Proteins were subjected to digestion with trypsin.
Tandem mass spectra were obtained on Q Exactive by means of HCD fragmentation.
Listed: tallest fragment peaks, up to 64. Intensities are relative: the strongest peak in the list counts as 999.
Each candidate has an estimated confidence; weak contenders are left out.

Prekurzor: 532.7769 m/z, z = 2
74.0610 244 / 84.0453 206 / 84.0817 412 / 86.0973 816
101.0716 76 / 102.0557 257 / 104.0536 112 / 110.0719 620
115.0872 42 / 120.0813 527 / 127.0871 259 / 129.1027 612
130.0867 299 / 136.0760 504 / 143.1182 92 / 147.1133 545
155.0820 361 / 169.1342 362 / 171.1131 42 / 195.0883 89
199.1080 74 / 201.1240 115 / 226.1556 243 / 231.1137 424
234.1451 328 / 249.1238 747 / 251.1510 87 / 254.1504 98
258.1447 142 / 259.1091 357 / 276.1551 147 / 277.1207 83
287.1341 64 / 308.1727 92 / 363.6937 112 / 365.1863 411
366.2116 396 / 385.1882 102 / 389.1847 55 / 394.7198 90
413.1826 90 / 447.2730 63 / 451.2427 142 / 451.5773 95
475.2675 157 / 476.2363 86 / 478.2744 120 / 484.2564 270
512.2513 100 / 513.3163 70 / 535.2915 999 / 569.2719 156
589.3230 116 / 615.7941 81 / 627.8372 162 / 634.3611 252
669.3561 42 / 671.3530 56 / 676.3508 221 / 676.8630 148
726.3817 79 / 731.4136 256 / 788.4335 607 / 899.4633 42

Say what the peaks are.
y1 +K = 147.1133, y2 +S = 234.1451, y3 +M = 365.1863, y4 +I = 478.2744, y5 +G = 535.2915, y6 +V = 634.3611, y7 +P = 731.4136, y7++ = 366.2116, y8 +G = 788.4335, y8++ = 394.7198, b2 +EF = 277.1207, y1-H2O = 129.1027, y1-NH3 = 130.0867, b2-H2O = 259.1091, b4-H2O = 413.1826, b5-H2O = 512.2513, b6-H2O = 569.2719, a1 = 102.0557, a2 = 249.1238, GP-CO internal = 127.0871, GI-CO internal = 143.1182, GP internal = 155.0820, GI internal = 171.1131, GPV internal = 254.1504, GIMS internal = 389.1847, imm E-H2O = 84.0453, imm K-NH3 = 84.0817, imm L/I = 86.0973, imm M = 104.0536, imm F = 120.0813

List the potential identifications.
1. EFGPVGIMSK (99%)

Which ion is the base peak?
The m/z 535.2915 peak is y5, meaning the last 5 residues (GIMSK), charge 1+.

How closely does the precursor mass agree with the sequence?
Theory gives m/z 532.7759; the error is then +1.9 ppm.

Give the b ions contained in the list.
b2.